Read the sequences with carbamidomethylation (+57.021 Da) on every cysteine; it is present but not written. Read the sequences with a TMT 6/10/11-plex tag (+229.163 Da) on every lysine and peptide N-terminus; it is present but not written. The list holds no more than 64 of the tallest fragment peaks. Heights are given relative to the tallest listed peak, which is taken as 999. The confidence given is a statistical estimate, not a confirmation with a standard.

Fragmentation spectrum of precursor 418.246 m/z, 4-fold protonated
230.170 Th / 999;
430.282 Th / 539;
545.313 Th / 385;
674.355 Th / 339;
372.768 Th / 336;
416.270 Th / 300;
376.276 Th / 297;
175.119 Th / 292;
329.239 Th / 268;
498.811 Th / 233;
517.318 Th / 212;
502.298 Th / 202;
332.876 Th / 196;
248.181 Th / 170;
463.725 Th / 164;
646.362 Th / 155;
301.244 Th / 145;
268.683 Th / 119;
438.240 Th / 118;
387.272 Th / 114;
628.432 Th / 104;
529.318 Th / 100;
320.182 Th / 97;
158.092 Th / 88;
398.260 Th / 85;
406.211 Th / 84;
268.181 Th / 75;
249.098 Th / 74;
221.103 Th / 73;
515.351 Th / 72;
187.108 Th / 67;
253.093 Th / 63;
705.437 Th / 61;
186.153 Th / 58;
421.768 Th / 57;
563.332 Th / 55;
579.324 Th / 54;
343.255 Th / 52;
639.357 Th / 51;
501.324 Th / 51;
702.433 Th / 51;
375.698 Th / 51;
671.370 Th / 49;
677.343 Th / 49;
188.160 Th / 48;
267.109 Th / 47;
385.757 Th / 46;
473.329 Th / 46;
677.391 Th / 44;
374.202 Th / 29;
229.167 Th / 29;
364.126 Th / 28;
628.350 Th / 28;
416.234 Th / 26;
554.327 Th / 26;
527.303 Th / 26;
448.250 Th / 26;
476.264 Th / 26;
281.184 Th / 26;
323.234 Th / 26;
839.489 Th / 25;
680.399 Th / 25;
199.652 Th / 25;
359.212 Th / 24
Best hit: VSEEHDVLRK
Est. probability: 0.99
Calculated monoisotopic mass: 1668.9565 Da
Intensity explained: 68%
Cleavages seen: 8 of 9
Taxon: Homo sapiens
Neutral mass: 1668.955 Da
Order not fixed by the main ion series: L8-R9
Assigned peaks: whole tag = 230.170 | internal EH-H2O = 249.098 | internal HD = 253.093 | internal EH = 267.109 | a1 = 301.244 | y3++ = 323.234 | b1 = 329.239 | y6+++ = 332.876 | y4++ = 372.768 | y1 = 376.276 | b2-H2O = 398.260 | b5++ = 406.211 | b2 = 416.270 | y5-NH3++ = 421.768 | y5++ = 430.282 | b6++ = 463.725 | y6++ = 498.811 | y2-NH3 = 515.351 | a3 = 517.318 | b3-H2O = 527.303 | b3 = 545.313 | y7-H2O++ = 554.327 | y7++ = 563.332 | y3-NH3 = 628.432 | a4 = 646.362 | y9++ = 671.370 | b4 = 674.355

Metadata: The sample analysed here came from Homo sapiens. Sample details: material: lung tissue; clinical group: never-smoker lung adenocarcinoma without EGFR or ALK alteration; extract: tryptic peptides, high-pH reversed-phase fraction, global proteome; fraction: 11. Proteolytic enzyme: trypsin. Mass spectrometer Q Exactive, fragmentation HCD.